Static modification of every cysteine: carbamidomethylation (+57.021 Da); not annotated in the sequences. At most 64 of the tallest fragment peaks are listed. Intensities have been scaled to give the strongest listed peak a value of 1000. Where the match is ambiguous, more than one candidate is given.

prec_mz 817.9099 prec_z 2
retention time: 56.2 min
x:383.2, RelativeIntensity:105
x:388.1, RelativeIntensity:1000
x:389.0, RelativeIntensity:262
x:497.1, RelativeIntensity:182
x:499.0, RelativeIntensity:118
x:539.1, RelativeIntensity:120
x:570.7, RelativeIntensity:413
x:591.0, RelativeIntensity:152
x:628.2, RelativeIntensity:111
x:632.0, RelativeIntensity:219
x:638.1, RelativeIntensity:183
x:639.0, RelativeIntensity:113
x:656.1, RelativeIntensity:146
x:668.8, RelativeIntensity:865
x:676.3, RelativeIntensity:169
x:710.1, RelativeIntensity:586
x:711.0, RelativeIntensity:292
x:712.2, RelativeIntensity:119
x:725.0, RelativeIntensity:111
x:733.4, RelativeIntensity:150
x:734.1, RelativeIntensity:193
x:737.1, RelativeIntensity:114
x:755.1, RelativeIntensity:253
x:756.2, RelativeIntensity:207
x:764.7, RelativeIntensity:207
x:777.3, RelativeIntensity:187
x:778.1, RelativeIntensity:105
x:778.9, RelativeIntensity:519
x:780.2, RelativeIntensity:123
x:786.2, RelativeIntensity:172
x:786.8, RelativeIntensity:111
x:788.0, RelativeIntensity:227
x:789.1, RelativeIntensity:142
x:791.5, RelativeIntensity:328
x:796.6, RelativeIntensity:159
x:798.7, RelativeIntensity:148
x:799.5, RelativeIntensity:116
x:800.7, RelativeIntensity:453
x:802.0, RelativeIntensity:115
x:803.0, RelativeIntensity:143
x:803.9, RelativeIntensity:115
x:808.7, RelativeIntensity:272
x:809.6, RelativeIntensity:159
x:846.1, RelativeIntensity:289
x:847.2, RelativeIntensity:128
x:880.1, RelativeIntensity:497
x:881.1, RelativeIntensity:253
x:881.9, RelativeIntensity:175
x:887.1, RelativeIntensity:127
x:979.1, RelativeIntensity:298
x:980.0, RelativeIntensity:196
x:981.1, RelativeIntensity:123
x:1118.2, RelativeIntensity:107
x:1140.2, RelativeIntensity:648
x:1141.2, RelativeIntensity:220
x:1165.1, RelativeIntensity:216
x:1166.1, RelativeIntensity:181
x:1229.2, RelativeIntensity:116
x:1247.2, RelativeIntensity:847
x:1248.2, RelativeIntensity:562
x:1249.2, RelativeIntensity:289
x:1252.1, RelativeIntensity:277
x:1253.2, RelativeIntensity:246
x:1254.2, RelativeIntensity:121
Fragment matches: 388.1 is y(4), 632.0 is y(6) +DE, 778.9 is y(7) +M(ox), 880.1 is y(8) +T, 979.1 is y(9) +V, 1165.1 is y(10) +W, 1252.1 is y(11) +S, 676.3 is y(12)^2+ +V, 656.1 is b(6), 755.1 is b(7) +V, 1118.2 is b(10) +TM(ox)D, 1247.2 is b(11) +E, 499.0 is y(5)-H2O, 638.1 is b(6)-H2O, 737.1 is b(7)-H2O, 628.2 is a(6), 808.7 is p-H2O^2+, 389.0 is y(4) 13C, 881.1 is y(8) 13C, 980.0 is y(9) 13C, 1166.1 is y(10) 13C, 1248.2 is b(11) 13C, 1253.2 is y(11) 13C
Candidate sequences:
1. AVIVSWVTM(ox)DEPGSK (prob. 0.99)
Elemental formula: C72H115N17O24S
Precursor mass error: +1.9 ppm
Bond coverage: 9 of 14
Precursor neutral mass: 1633.805 Da

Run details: Digestion of the proteins employed trypsin. Fragmented using CID. Low-resolution MS/MS; allow 0.5 m/z on fragment masses.